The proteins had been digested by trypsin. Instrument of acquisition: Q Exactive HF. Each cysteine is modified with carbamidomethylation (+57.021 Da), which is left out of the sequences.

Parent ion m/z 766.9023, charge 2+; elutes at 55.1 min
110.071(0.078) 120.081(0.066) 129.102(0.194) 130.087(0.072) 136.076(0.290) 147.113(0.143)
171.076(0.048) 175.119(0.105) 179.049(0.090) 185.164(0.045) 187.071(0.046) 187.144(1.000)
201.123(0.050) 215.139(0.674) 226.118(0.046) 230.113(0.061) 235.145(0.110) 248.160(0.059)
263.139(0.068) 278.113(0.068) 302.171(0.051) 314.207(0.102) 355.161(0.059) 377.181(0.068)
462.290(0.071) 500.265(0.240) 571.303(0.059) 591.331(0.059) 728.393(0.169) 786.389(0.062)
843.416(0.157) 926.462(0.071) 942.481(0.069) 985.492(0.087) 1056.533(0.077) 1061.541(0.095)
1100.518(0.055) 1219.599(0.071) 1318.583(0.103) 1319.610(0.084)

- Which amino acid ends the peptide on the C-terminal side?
  Lysine, symbol K.

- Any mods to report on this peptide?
  Yes, list deamidation on N7.

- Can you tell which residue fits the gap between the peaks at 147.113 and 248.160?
  The difference is 101.047, which corresponds to threonine (T), residue mass 101.048.

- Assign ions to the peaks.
  147.11 is y1 +K; 248.16 is y2 +T; 462.29 is y4 +TL; 591.33 is y5 +E; 728.39 is y6 +H; 843.42 is y7 +N(+0.98); 1056.53 is y9 +NV; 1219.60 is y10 +Y; 215.14 is b2 +TI; 314.21 is b3 +V; 129.10 is y1-H2O; 130.09 is y1-NH3; 187.14 is a2; 235.15 is VY-CO internal; 263.14 is VY internal; 278.11 is YN internal; 377.18 is VYN internal; 110.07 is imm. H; 136.08 is imm. Y

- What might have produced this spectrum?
  #1 TIVYNVN(+0.98)HETLTK, confident, 99%

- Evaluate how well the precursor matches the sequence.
  Calc. m/z 766.9014, error +1.2 ppm.

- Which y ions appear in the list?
  y1, y2, y4, y5, y6, y7, y9 and y10.

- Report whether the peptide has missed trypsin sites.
  None present.

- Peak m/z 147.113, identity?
  Peak at m/z 147.113, assigned y1: the last residue (K), charge 1+.